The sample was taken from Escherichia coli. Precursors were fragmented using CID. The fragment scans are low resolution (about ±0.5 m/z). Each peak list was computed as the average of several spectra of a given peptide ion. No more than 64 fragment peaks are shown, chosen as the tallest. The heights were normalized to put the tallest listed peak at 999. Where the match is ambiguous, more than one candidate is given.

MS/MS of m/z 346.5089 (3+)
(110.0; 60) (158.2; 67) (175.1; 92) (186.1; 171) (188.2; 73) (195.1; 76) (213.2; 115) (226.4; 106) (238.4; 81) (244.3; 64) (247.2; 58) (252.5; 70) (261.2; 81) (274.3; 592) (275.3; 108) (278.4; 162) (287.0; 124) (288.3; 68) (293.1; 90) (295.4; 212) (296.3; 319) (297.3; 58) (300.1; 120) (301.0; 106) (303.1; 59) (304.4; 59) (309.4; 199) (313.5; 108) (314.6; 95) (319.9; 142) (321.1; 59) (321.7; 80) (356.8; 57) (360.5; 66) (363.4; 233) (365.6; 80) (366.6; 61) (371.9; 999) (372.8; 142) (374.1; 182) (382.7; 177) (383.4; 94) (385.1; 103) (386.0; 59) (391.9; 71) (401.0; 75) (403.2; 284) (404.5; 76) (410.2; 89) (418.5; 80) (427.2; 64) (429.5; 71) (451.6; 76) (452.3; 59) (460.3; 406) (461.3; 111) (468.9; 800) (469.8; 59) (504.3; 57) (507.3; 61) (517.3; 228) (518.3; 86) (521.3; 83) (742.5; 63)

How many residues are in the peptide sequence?
It has 9 residues.

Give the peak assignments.
175.1 = y1, 274.3 = y2, 403.2 = y3, 517.3 = y4, 742.5 = y6, 371.9 = y6^2+, 468.9 = y8^2+, 296.3 = b3, 521.3 = b5, 261.2 = b5^2+, 382.7 = b7^2+, 309.4 = b6-18^2+, 110.0 = imm(H), 518.3 = y4 iso1

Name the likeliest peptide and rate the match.
TGHPQNEVR (0.99)

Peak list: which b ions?
b3, b5 and b7.

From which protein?
Bifunctional glutathionylspermidine synthetase/amidase (gss, P0AES0), residues 466 to 474.

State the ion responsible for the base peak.
The signal at m/z 371.9 corresponds to y6^2+, namely the last 6 residues (PQNEVR), charge 2+.